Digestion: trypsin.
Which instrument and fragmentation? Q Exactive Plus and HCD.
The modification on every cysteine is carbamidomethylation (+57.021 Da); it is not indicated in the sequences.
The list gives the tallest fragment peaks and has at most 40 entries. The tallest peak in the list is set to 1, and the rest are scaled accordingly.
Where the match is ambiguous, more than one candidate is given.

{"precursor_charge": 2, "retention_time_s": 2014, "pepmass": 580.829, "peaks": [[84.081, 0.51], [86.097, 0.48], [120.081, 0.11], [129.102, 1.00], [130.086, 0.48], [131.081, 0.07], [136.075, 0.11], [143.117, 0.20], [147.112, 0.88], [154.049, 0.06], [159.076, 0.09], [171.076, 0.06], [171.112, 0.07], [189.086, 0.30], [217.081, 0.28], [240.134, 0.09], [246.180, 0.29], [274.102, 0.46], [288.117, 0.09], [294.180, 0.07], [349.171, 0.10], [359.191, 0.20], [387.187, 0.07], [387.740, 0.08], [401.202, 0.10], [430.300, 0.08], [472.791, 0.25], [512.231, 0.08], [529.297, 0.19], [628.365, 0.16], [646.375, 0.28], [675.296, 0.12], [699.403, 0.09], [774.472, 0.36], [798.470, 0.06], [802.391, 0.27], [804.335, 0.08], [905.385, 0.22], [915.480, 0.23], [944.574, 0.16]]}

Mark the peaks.
147.112  y1 +K
246.180  y2 +V
288.117  b3 +TQ[Deamidated]G
401.202  b4 +I
529.297  b5 +K
802.391  b8 +EGS
915.480  b9 +I
129.102  y1-H2O
130.086  y1-NH3
274.102  int. EGS
387.187  int. EGSI
84.081  immonium K-NH3
86.097  immonium L/I

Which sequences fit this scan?
TQ[Deamidated]GIKEGSIVK
Probability correct: 85%
Close rivals: something unlisted [15%]

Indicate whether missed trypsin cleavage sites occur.
The peptide has 1, after K5.